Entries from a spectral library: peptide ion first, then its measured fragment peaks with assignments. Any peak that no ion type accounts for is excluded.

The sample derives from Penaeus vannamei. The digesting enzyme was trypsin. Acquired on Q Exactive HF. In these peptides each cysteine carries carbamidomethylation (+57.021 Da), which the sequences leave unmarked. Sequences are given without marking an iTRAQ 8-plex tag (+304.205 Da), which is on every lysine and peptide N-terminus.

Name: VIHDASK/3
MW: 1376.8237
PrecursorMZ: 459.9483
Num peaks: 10
110.072 999 immonium H
327.715 87 b3++
385.228 179 b4++
404.279 399 b1
431.240 62 y5++
451.314 289 y1
517.364 267 b2
538.348 105 y2
609.388 94 y3
724.411 86 y4
Chance of being right: 99%

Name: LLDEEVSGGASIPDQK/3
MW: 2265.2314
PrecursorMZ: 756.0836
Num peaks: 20
102.055 89 immonium E
202.081 106 SGG internal
305.208 284 whole tag
387.719 82 y4-NH3++
396.230 456 y4++
418.292 278 b1
451.314 394 y1
531.376 127 b2
562.348 217 y2-NH3
579.373 198 y2
646.408 176 b3
694.394 113 y3
775.443 112 b4
791.454 999 y4
904.485 456 b5
1003.561 262 b6
1090.588 107 b7
1204.628 81 b9
1344.692 206 b11-H2O
1362.687 93 b11
Chance of being right: 99%

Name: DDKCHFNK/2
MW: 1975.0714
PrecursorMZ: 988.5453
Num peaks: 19
110.072 174 immonium H
420.234 819 b1
451.315 709 y1
535.263 999 b2
565.357 439 y2
706.366 213 b6++
712.435 333 y3
721.408 290 y6++
763.386 267 b7++
778.926 205 y7++
849.484 302 y4
967.565 191 b3
979.533 153 p-H2O++
980.032 230 p-NH3++
1009.507 164 y5
1264.639 195 b5
1411.719 205 b6
1441.810 218 y6
1442.818 230 y6 M+1
Chance of being right: 99%

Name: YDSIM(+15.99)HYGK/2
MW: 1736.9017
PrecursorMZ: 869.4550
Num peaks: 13
110.071 963 immonium H
305.209 761 whole tag
451.314 999 y1
468.269 496 b1
508.334 631 y2
583.298 789 b2
670.323 250 b3
671.396 400 y3
783.411 305 b4
808.454 244 y4
837.454 895 p-CH4SO++
866.444 416 b5-CH4SO
891.492 219 y5-CH4SO
Chance of being right: 99%